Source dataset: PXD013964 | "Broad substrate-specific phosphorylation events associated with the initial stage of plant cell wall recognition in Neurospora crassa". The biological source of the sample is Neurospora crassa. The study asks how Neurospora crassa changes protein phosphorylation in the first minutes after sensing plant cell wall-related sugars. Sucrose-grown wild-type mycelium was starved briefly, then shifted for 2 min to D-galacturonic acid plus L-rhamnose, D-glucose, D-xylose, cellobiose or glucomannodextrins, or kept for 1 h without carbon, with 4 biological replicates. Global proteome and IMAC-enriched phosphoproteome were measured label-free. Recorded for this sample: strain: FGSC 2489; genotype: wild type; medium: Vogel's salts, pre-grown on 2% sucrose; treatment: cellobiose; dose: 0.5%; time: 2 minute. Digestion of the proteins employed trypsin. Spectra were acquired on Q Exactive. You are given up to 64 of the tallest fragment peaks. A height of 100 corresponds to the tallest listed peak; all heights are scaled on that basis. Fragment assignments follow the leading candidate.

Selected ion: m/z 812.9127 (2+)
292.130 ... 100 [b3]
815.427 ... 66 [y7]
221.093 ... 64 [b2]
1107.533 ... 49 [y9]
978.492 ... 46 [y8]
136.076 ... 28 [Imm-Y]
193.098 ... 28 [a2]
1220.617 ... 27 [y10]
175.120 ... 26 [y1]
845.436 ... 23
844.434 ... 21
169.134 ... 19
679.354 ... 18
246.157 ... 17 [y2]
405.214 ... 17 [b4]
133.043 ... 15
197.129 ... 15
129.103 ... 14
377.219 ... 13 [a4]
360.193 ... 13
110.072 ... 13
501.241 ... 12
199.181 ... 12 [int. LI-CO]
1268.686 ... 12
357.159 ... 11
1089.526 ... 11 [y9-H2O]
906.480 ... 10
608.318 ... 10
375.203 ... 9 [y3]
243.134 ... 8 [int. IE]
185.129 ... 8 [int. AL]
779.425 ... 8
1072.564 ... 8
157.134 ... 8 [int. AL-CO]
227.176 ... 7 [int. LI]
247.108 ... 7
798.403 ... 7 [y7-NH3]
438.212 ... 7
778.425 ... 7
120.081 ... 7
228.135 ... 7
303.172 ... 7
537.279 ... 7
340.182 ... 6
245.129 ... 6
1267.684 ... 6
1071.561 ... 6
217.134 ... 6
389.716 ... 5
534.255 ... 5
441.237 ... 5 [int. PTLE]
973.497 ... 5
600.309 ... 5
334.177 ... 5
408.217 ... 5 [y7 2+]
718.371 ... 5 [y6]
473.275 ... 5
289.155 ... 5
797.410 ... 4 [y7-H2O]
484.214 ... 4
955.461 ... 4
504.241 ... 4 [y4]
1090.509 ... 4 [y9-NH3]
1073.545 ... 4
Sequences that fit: {"GYALIEYPTLEEAR": 0.99}
Modified residues: none; Calculated monoisotopic mass: 1623.8144 Da; Bonds covered: 11 of 13; Residues whose order the peaks leave open: G1-Y2, T9-L10